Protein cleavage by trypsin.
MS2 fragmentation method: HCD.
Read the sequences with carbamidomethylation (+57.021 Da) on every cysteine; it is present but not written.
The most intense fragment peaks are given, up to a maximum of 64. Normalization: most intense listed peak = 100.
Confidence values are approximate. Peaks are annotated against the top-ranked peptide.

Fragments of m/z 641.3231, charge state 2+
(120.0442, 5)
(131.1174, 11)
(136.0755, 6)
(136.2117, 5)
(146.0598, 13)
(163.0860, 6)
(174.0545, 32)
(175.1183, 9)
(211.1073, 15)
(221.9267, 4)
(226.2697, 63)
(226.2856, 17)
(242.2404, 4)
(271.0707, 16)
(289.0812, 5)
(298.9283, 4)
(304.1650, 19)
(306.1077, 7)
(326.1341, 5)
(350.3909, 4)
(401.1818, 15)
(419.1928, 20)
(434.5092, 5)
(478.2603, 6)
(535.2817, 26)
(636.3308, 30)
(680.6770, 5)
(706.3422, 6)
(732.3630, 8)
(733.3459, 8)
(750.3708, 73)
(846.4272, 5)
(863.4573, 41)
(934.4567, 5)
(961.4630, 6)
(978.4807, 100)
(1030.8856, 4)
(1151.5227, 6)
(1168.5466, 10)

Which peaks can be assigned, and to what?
{"978.4807": "y(9)", "750.3708": "y(7)", "863.4573": "y(8)", "636.3308": "y(6)", "535.2817": "y(5)", "419.1928": "b(3)", "304.1650": "b(2)", "401.1818": "b(3)-H2O", "1168.5466": "y(10)", "175.1183": "y(1)", "732.3630": "y(7)-H2O", "733.3459": "y(7)-NH3", "306.1077": "W(+3.99)D internal", "1151.5227": "y(10)-NH3", "961.4630": "y(9)-NH3", "478.2603": "y(4)", "846.4272": "y(8)-NH3"}

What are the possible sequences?
LW(+3.99)DLNTGTTTR (90%)

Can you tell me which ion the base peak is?
Peak m/z 978.4807 -> y(9): the last 9 residues (DLNTGTTTR), charge 1+.

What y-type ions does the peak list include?
y1, y4, y5, y6, y7, y8, y9 and y10.